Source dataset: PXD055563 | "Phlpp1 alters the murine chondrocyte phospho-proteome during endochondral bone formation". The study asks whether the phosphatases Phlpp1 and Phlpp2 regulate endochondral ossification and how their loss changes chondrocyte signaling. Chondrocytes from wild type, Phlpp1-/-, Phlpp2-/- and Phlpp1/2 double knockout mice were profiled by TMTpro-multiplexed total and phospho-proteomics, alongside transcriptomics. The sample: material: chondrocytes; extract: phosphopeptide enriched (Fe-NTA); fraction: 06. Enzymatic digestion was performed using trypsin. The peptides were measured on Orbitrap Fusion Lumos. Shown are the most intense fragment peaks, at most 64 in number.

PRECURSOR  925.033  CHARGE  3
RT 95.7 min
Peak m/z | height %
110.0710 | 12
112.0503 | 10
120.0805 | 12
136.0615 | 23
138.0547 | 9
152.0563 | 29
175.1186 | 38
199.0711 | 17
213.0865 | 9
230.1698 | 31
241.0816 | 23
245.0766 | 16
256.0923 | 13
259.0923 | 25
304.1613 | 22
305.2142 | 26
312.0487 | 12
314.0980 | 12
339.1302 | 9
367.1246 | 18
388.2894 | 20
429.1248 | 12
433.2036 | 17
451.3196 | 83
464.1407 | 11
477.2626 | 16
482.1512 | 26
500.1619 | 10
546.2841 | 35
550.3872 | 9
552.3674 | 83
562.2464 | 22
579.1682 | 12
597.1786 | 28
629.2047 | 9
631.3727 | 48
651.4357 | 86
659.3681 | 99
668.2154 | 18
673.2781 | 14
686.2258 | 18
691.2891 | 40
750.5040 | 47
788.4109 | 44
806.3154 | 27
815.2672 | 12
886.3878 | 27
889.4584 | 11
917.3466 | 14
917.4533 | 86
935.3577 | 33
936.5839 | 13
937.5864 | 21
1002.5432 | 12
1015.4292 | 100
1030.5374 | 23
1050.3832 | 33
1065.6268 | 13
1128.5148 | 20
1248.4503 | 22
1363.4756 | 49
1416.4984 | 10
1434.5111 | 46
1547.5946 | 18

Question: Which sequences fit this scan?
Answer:
1) (tmtpro)-GDS(ph)IEEILADS(ph)EDEDEEEER | secure, 99%

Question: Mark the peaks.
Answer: 175.1186 [y1 +R] | 304.1613 [y2 +E] | 433.2036 [y3 +E] | 562.2464 [y4 +E] | 691.2891 [y5 +E] | 806.3154 [y6 +D] | 935.3577 [y7 +E] | 1050.3832 [y8 +D] | 477.2626 [b2 +(tmtpro)-GD] | 886.3878 [b5 +S(ph)IE] | 1015.4292 [b6 +E] | 1128.5148 [b7 +I] | 673.2781 [y5-H2O] | 917.3466 [y7-H2O] | 1248.4503 [y10-H3PO4] | 1363.4756 [y11-H3PO4] | 1434.5111 [y12-H3PO4] | 1547.5946 [y13-H3PO4] | 546.2841 [b3-H3PO4] | 659.3681 [b4-H3PO4] | 788.4109 [b5-H3PO4] | 917.4533 [b6-H3PO4] | 1030.5374 [b7-H3PO4] | 241.0816 [internal EE-H2O] | 245.0766 [internal ED] | 259.0923 [internal EE] | 305.2142 [cleaved tag]

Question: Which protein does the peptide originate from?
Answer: RRP12-like protein (Rrp12, Q6P5B0), residues 1071 to 1090.

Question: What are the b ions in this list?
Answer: b2, b5, b6 and b7.

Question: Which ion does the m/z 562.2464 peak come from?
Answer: The peak at m/z 562.2464 is y4: the last 4 residues (EEER), charge 1+.

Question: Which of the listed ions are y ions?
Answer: y1, y2, y3, y4, y5, y6, y7 and y8.